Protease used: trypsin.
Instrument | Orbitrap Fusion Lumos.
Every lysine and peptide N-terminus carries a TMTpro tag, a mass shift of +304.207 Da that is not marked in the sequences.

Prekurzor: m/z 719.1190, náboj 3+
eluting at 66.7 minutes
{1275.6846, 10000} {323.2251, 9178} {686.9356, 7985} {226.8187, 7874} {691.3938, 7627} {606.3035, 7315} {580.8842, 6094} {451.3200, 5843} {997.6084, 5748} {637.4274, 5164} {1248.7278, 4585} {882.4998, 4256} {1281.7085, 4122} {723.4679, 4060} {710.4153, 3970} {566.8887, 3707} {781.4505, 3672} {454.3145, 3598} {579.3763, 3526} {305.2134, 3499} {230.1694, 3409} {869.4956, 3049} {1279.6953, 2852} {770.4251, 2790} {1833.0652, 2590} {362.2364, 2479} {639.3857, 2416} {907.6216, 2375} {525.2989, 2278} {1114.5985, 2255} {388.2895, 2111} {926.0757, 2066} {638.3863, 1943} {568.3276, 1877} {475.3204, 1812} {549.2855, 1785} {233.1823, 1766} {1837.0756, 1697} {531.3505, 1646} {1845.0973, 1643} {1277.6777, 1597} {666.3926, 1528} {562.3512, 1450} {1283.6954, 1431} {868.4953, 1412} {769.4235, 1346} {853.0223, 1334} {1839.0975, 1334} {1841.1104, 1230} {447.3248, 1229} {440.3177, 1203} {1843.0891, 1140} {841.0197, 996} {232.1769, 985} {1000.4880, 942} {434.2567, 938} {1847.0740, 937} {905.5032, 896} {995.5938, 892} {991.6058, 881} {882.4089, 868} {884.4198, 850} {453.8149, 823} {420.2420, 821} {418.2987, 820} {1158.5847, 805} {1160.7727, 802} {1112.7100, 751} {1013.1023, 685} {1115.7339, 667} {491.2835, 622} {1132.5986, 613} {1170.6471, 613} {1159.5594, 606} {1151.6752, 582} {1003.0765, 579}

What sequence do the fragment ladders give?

Precursor: m/z 719.1190; charge: 3+; neutral mass: 2154.335 Da.

From a start of water plus a proton (19.018), the y ions read from the C-terminal end:
y1 451.3200: +432.3022 = K(+304.21)
y2 579.3763: +128.0563 = Q
y3 710.4153: +131.0390 = M
y4 781.4505: +71.0352 = A
y5 882.4998: +101.0493 = T
y6 995.5938: +113.0940 = L/I
y? 1151.6752: +156.0814 = tentatively R, or G + V, order unknown
y? 1248.7278: +97.0526 = P
Subtract the last y ion from the whole peptide (MH+): 906.61 = a stretch of undetermined residues

From the N-terminus, the b series, with one proton (1.007) as its origin:
b1 362.2364: +361.2291 = G with the terminal +304.21
b2 475.3204: +113.0840 = L/I
b3 907.6216: +432.3012 = K(+304.21)
b? 1160.7727: +253.1511 = tentatively P + R, order unknown

Together the steps give GLKP[gap 156.0814]LTAMQK, with each open stretch written as its mass. Read L as L or I.

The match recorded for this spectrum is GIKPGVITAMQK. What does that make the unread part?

- GV: calculated 156.090, observed 156.0814
Total: 2154.338 Da calculated, 2154.335 Da from the precursor.

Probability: 0.99
Annotated peaks: 451.3200 [y1]; 579.3763 [y2]; 710.4153 [y3]; 781.4505 [y4]; 882.4998 [y5]; 995.5938 [y6]; 1151.6752 [y8]; 1248.7278 [y9]; 841.0197 [y10++]; 362.2364 [b1]; 475.3204 [b2]; 907.6216 [b3]; 454.3145 [b3++]; 531.3505 [b5++]; 1160.7727 [b6]; 580.8842 [b6++]; 637.4274 [b7++]; 723.4679 [b9++]; 853.0223 [b11++]; 562.3512 [y2-NH3]; 447.3248 [a2]; 305.2134 [tag ion]